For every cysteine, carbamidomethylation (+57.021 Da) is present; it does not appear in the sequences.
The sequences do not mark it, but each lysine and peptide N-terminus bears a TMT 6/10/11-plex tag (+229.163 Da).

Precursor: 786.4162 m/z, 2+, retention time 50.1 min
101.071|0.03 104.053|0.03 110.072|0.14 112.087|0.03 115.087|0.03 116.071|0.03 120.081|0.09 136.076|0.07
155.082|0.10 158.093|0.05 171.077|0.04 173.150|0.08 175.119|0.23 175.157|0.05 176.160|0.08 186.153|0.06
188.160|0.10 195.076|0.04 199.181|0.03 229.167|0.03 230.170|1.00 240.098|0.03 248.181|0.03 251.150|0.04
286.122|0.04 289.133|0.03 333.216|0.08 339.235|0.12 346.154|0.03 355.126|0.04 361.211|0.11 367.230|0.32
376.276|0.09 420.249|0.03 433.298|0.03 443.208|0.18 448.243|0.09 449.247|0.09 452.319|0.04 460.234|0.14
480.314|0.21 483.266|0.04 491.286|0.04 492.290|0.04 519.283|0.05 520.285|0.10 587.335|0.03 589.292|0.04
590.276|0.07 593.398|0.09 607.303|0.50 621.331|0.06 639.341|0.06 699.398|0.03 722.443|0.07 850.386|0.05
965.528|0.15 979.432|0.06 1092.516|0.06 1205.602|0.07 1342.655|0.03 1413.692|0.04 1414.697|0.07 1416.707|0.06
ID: HLIEQDFPGMR
How sure: 99%
Modifications: only the fixed ones | Elemental formula: C67[13C]4H111N18[15N]O19S | Theoretical neutral mass: 1570.8129 Da | Precursor mass error: +3.2 ppm | Matched intensity: 67% | Bonds covered: 7 of 10 | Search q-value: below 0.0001 | From protein: EH domain-containing protein 1 (Ehd1, Q9WVK4) | Residues: 77-87 | Protein's organism: Mus musculus | Observed mass: 1570.818 Da
Assigned peaks:
mz,ion
101.071,immonium Q
104.053,immonium M
110.072,immonium H
112.087,immonium R-NH3
120.081,immonium F
155.082,int(PG)
158.093,y1-NH3
175.119,y1
230.170,cleaved tag
286.122,int(PGM)
289.133,y2-NH3
339.235,a1
346.154,y3-NH3
367.230,b1
443.208,y4-NH3
452.319,a2
460.234,y4
480.314,b2
483.266,b6++
590.276,y5-NH3
593.398,b3
607.303,y5
722.443,b4
850.386,y7
965.528,b6
979.432,y8
1092.516,y9
1205.602,y10

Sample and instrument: Species: Mus musculus. Recorded for this sample: material: skeletal muscle. The proteins underwent trypsin digestion. Spectrometer: Q Exactive HF.